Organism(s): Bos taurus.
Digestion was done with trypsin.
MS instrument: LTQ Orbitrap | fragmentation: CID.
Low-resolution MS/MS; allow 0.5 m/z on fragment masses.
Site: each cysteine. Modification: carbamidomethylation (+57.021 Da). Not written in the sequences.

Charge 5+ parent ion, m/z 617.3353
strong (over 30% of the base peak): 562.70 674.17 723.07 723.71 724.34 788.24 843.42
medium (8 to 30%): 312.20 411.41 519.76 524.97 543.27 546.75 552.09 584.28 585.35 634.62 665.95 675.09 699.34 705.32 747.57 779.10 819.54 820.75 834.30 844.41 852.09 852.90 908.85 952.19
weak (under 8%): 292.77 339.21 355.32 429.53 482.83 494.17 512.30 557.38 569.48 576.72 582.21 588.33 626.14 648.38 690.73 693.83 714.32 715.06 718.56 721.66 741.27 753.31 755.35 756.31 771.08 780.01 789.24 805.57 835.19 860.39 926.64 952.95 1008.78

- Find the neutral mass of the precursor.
  3081.640 Da, obtained as 5 × (m/z − 1.00728).

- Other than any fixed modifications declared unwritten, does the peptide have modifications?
  Negative.

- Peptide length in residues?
  Its length is 27 residues.

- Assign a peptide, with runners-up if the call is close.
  {"PVDLSKWSGPLSLQEVDERPQHPLQVK": "99%"}

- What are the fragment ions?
  b(3): 312.20
b(5)-H2O: 494.17
b(5): 512.30
y(9) 2+: 552.09
y(5): 584.28
y(5) isotope: 585.35
b(12) 2+: 634.62
y(11) 2+: 674.17
y(18) 3+: 705.32
y(12) 2+: 723.71
y(19) 3+: 724.34
y(13)-H2O 2+: 779.10
y(13) 2+ or b(21) 3+: 788.24
b(15) 2+: 819.54
y(14) 2+: 852.09
y(15) 2+: 908.85
b(17) 2+: 926.64
y(16) 2+: 952.19
y(17) 2+: 1008.78

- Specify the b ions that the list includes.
  b3, b5, b12, b15 and b17.